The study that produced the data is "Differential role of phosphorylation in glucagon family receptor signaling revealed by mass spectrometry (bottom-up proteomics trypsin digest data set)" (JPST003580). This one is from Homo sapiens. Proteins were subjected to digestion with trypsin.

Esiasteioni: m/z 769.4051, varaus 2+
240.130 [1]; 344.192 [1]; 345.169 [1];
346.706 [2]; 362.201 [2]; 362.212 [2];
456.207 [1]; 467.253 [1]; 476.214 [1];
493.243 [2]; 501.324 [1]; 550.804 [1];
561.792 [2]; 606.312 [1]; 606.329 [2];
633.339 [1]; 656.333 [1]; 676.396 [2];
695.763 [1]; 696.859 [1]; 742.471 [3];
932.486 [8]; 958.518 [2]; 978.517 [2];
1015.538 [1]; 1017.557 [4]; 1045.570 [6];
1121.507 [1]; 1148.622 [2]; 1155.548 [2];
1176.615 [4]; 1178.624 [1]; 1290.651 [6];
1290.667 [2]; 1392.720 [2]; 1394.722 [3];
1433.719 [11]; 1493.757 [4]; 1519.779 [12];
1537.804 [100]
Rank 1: LLREYQELMNTK [0.99]
Modified residues: none
Monoisotopic mass: 1536.7970 Da
Precursor error: -0.9 ppm
Matched intensity: 68%
Backbone bonds with an ion: 6 of 11
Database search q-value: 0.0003
Protein: Keratin, type II cytoskeletal 5 (KRT5, P13647)
Position in protein: 449-460
Neutral mass: 1536.796 Da
Order not shown by the fragments: E4-E7, T11-K12
Peak labels: 344.19 -> y3-H2O, 362.20 -> y3, 476.21 -> y4-NH3, 493.24 -> y4, 606.33 -> y5, 656.33 -> y10²⁺, 932.49 -> b7, 1045.57 -> b8, 1148.62 -> a9, 1155.55 -> y9, 1176.62 -> b9, 1290.65 -> b10, 1537.80 -> prec